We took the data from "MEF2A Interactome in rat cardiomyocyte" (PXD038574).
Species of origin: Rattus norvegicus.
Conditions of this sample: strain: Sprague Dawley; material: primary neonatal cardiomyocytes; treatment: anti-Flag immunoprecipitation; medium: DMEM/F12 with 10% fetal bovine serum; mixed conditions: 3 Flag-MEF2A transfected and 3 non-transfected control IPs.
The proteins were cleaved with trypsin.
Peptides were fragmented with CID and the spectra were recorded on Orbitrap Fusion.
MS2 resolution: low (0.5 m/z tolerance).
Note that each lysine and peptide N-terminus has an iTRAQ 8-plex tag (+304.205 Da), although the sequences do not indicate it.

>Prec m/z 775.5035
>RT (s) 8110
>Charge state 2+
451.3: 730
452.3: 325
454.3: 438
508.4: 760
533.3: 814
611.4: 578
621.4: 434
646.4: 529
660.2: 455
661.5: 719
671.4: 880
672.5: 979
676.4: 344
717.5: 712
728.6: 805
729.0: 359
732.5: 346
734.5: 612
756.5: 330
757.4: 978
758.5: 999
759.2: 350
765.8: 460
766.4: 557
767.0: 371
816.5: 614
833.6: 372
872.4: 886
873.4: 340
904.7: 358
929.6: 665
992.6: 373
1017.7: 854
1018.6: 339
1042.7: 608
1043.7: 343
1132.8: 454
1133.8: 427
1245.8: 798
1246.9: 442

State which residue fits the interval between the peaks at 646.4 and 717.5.
The interval measures 71.1 and matches alanine (A), residue mass 71.0.

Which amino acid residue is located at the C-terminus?
Lysine, K.

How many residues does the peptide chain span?
9 amino acid residues.

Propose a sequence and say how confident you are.
IDLAVLLGK
Confidence: 0.99

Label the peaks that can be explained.
y1 451.3
y2 508.4
y3 621.4
y4 734.5
y5 833.6
y6 904.7
y7 1017.7
y8 1132.8
b2 533.3
b3 646.4
b4 717.5
b5 816.5
b6 929.6
b7 1042.7
prec-H2O++ 766.4
y7 isotope 1018.6
b7 isotope 1043.7